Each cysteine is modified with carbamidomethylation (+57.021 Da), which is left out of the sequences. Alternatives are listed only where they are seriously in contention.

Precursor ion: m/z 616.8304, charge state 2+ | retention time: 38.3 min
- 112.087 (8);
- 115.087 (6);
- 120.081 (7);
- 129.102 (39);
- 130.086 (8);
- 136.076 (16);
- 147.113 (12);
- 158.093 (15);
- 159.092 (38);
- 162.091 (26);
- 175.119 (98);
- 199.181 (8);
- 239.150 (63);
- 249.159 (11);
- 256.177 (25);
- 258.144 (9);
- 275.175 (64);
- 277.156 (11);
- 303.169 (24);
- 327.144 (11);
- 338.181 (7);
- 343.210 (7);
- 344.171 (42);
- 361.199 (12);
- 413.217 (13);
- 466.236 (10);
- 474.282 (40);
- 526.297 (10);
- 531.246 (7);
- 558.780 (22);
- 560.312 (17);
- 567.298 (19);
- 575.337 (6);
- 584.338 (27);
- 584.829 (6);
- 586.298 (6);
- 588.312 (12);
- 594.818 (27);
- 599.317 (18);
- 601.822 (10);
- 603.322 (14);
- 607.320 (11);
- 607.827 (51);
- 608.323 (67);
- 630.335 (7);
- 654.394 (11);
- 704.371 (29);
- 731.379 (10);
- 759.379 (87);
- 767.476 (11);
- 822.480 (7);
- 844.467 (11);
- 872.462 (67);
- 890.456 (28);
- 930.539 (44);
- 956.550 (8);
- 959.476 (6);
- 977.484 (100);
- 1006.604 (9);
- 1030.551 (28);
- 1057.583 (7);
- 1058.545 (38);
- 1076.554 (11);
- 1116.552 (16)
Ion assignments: 112.09 [immonium R-NH3], 158.09 [y1-NH3], 159.09 [immonium W], 175.12 [y1], 239.15 [b2-NH3], 256.18 [b2], 343.21 [b3], 344.17 [y2-NH3], 361.20 [y2], 474.28 [y3], 558.78 [y8-NH3(2+)], 567.30 [y8(2+)], 586.30 [y4-NH3], 603.32 [y4], 607.83 [p-H2O(2+)], 608.32 [p-NH3(2+)], 630.34 [b5], 704.37 [y5], 731.38 [a6], 759.38 [b6], 844.47 [a7], 872.46 [b7], 890.46 [y6], 959.48 [y7-H2O], 977.48 [y7], 1030.55 [a8], 1058.55 [b8], 1116.55 [y8-NH3]
Likeliest peptide: VRSWTEIWR 99%
Mods: none; Chemical formula: C57H85N17O14; Calculated mass: 1231.6462 Da; Precursor mass error: +0.0 ppm; Intensity explained: 64%; Bonds covered: 8 of 8; Precursor neutral mass: 1231.646 Da

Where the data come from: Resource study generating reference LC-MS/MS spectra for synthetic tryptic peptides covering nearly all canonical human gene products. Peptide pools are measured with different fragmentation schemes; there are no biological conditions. Sample conditions: run type: standard. The data were collected using HCD fragmentation. Material: synthetic peptides.